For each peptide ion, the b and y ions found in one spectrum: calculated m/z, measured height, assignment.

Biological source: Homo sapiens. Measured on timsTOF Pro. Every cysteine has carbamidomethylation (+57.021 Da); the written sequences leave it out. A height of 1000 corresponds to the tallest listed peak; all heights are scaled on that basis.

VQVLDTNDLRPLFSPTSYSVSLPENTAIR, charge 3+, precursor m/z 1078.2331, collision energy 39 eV
	327.2027[718] <b3>
	440.2867[622] <b4>
	457.2587[1000] <y8++>
	555.3137[650] <b5>
	656.3614[942] <b6>
	703.3734[1000] <y6>
	800.4261[505] <y7>
	913.5101[903] <y8>
	1000.5422[485] <y9>
	1024.0283[476] <b18++>
	1067.5444[447] <b19++>
	1099.6106[592] <y10>
	1118.0920[602] <y20++>
	1154.6165[583] <b10>
	1160.5946[728] <b21++>
	1186.6426[534] <y11>
	1397.2063[252] <y25++>
	1436.7380[641] <y13>
	1453.7484[670] <y26++>

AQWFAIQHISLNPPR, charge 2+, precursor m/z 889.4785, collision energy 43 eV
	200.1030[140] <b2>
	272.1717[103] <y2>
	369.2245[62] <y3>
	386.1823[391] <b3>
	483.2674[475] <y4>
	533.2507[211] <b4>
	596.3515[140] <y5>
	604.2878[495] <b5>
	683.3835[1000] <y6>
	717.3719[386] <b6>
	796.4676[557] <y7>
	845.4305[287] <b7>
	933.5265[635] <y8>
	982.4894[283] <b8>
	1061.5851[776] <y9>
	1095.5735[222] <b9>
	1174.6691[234] <y10>
	1182.6055[44] <b10>
	1245.7062[358] <y11>
	1295.6896[46] <b11>
	1392.7747[76] <y12>
	1409.7324[173] <b12>
	1578.8540[57] <y13>

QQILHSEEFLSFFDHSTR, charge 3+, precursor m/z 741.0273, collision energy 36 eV
	257.1244[459] <b2>
	363.1987[220] <y3>
	370.2085[239] <b3>
	381.6801[286] <y6++>
	455.2143[318] <y7++>
	483.2380[248] <b8++>
	483.2926[403] <b4>
	498.7303[403] <y8++>
	500.2576[226] <y4>
	555.2723[296] <y9++>
	556.7722[296] <b9++>
	615.2845[434] <y5>
	620.3515[214] <b5>
	628.8066[299] <y10++>
	656.8303[255] <b11++>
	707.3835[267] <b6>
	757.8492[296] <y12++>
	762.3529[830] <y6>
	801.3652[311] <y13++>
	861.4121[239] <b14++>
	869.8947[623] <y14++>
	909.4213[428] <y7>
	926.4366[302] <y15++>
	965.4687[164] <b8>
	982.9787[201] <y16++>
	996.4534[1000] <y8>
	1109.5375[60] <y9>
	1112.5371[330] <b9>
	1225.6212[94] <b10>
	1256.6058[239] <y10>

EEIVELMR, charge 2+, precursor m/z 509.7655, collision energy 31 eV
	259.0925[260] <b2>
	306.1594[362] <y2>
	419.2435[244] <y3>
	471.2449[356] <b4>
	548.2861[825] <y4>
	600.2875[263] <b5>
	647.3545[1000] <y5>
	760.4386[501] <y6>
	889.4811[266] <y7>

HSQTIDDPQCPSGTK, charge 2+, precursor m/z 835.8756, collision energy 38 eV
	305.1819[431] <y3>
	454.2045[625] <b4>
	489.2668[1000] <y5>
	567.2885[81] <b5>
	649.2974[800] <y6>
	682.3155[969] <b6>
	797.3424[569] <b7>
	874.4088[694] <y8>
	989.4357[413] <y9>
	1104.4626[419] <y10>
	1182.4844[425] <b10>
	1446.6530[144] <y13>

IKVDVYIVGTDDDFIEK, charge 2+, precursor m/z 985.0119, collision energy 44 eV
	276.1554[629] <y2>
	456.2816[365] <b4>
	536.3079[593] <y4>
	555.3501[521] <b5>
	718.4134[383] <b6>
	766.3618[413] <y6>
	831.4975[1000] <b7>
	930.5659[497] <b8>
	982.4364[407] <y8>
	987.5873[437] <b9>
	1039.4579[796] <y9>
	1138.5262[431] <y10>
	1251.6104[383] <y11>
	1414.6737[311] <y12>
	1628.7690[132] <y14>

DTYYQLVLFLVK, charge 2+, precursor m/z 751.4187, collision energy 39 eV
	380.1452[807] <b3>
	506.3337[479] <y4>
	543.2086[630] <b4>
	619.4178[454] <y5>
	671.2672[866] <b5>
	718.4861[1000] <y6>
	784.3512[714] <b6>
	831.5703[588] <y7>
	959.6288[529] <y8>
	1122.6921[513] <y9>
	1285.7555[588] <y10>

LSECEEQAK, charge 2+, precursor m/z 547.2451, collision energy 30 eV
	475.2511[350] <y4>
	490.1966[562] <b4>
	604.2937[1000] <y5>
	764.3243[934] <y6>
	876.3404[328] <b7>
	893.3669[503] <y7>
	980.3989[657] <y8>

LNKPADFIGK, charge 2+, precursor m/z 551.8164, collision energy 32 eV
	317.2183[333] <y3>
	356.2292[656] <b3>
	464.2867[579] <y4>
	579.3137[290] <y5>
	639.3461[284] <b6>
	650.3508[323] <y6>
	747.4036[1000] <y7>
	786.4145[301] <b7>
	875.4985[656] <y8>
	899.4985[290] <b8>
	989.5414[355] <y9>

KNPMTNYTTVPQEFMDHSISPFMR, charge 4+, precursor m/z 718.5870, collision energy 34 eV
	340.1979[722] <b3>
	453.2278[521] <y3>
	471.2384[493] <b4>
	487.7475[590] <y8++>
	545.2609[896] <y9++>
	550.2806[1000] <y4>
	572.2861[826] <b5>
	637.3126[625] <y5>
	684.3154[764] <y11++>
	686.3290[604] <b6>
	688.3373[403] <b12++>
	748.8367[479] <y12++>
	750.3967[243] <y6>
	812.8660[951] <y13++>
	837.4287[854] <y7>
	849.3923[486] <b7>
	861.3923[757] <y14++>
	891.9131[590] <b15++>
	910.9266[549] <y15++>
	950.4400[910] <b8>
	961.4504[618] <y16++>
	974.4877[632] <y8>
	1011.9742[743] <y17++>
	1051.4877[569] <b9>
	1089.5146[438] <y9>
	1150.5273[458] <y19++>
	1150.5562[410] <b10>
	1220.5551[493] <y10>

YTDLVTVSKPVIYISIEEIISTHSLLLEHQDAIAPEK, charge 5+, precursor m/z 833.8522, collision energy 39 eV
	373.2082[500] <y3>
	380.1452[361] <b3>
	444.2453[680] <y4>
	493.2293[1000] <b4>
	552.8004[328] <b10++>
	557.3293[74] <y5>
	592.2977[1000] <b5>
	628.3665[935] <y6>
	693.3454[385] <b6>
	738.9065[779] <y13++>
	743.3934[705] <y7>
	796.9504[606] <b14++>
	871.4520[353] <y8>
	879.4458[861] <b8>
	944.9918[836] <y17++>
	1001.5338[820] <y18++>
	1007.5408[771] <b9>
	1008.5109[779] <y9>
	1058.0758[410] <y19++>
	1104.5935[434] <b10>
	1122.5972[541] <y20++>
	1187.1184[746] <y21++>
	1287.1765[713] <y23++>
	1363.7216[254] <y12>
	1563.8376[148] <y14>